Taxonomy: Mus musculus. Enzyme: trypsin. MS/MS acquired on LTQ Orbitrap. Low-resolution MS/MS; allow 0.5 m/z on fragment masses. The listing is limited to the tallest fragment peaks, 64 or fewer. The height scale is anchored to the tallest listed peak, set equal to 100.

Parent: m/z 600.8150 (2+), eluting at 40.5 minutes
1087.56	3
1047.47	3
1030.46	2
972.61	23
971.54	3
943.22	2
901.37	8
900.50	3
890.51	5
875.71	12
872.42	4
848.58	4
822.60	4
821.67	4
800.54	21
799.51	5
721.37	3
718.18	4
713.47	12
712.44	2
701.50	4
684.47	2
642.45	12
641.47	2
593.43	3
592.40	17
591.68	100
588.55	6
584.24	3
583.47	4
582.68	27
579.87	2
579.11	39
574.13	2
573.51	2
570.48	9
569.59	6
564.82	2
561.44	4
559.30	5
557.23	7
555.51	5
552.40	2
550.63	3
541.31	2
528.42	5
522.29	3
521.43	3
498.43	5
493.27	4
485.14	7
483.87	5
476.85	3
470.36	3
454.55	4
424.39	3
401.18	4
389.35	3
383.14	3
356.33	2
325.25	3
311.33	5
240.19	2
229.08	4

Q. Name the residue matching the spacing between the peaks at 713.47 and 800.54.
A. Delta = 87.07; match: serine (S) (residue mass 87.03).

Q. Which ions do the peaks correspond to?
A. 591.68 (precursor-18^2) | 972.61 (y10) | 800.54 (y8) | 642.45 (y6) | 713.47 (y7) | 901.37 (y9) | 559.30 (b6) | 555.51 (y5) | 890.51 (b9) | 311.33 (y3) | 401.18 (b4) | 872.42 (b9-18) | 424.39 (y4) | 470.36 (b5-18) | 1087.56 (y11) | 541.31 (b6-18) | 240.19 (y2)

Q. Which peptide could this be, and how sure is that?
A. IDATSASMLASK[Label:13C(6)]
Confidence in the match: 99%